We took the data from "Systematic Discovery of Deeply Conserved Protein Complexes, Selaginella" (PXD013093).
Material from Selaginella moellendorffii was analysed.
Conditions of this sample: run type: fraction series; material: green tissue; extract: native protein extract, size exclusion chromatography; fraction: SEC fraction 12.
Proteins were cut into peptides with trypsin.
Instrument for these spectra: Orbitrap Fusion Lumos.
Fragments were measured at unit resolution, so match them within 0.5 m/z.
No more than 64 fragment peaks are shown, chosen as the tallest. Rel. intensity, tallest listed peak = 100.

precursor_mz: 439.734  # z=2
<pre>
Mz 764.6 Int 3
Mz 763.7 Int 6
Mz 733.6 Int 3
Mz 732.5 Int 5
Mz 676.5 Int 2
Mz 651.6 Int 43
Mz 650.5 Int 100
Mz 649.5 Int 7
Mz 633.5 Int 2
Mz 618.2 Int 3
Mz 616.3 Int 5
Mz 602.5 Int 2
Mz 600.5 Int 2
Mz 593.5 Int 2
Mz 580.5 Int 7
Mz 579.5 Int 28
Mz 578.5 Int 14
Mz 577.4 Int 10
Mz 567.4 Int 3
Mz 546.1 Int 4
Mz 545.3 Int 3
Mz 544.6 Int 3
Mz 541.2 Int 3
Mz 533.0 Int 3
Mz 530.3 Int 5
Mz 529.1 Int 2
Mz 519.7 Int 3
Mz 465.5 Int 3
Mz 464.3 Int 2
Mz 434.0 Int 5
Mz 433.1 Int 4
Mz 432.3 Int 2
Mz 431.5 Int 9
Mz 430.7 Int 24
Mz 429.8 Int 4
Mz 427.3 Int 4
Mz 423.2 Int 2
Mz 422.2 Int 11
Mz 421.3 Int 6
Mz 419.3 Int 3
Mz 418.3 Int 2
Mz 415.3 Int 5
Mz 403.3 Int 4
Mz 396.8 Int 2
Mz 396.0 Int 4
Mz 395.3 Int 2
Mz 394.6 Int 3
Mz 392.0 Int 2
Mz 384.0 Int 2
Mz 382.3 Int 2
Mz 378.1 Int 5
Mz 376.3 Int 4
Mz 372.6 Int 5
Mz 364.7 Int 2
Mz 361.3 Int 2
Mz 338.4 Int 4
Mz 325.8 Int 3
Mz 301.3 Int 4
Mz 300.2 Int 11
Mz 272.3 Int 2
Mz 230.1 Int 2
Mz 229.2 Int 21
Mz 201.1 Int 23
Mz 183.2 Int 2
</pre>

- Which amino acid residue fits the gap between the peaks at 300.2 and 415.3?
  Peak-to-peak difference 115.1; matches aspartate (D), residue mass 115.0.

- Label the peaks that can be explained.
  y5 579.5, y6 +A 650.5, y7 +L 763.7, b2 +DL 229.2, b3 +A 300.2, b4 +D 415.3, b7 +AFV 732.5, a2 201.1, a3 272.3, p-H2O 2+ 430.7, y5 M+1 580.5, y6 M+1 651.6, b7 M+1 733.6, y7 M+1 764.6

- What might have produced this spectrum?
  {"DLADAFVK": "98%"}